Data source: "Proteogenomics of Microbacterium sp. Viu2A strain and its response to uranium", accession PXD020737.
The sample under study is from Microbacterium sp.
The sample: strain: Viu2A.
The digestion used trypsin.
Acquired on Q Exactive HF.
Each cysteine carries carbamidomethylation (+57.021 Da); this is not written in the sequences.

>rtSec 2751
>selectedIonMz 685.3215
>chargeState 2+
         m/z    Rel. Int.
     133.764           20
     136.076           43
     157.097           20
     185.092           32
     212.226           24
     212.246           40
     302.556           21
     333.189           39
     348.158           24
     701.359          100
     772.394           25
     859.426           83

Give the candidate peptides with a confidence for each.
SPYYSAPVGN[Deamidated]GTR
Reliability: 98%

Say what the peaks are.
136.076: imm(Y)
157.097: a2
185.092: b2
333.189: y3
348.158: b3
701.359: y7
772.394: y8
859.426: y9

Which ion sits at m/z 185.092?
m/z 185.092 is identified as b2, representing the first 2 residues (SP), charge 1+.

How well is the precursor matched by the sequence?
With a calculated m/z of 685.3228, the error comes to -1.9 ppm.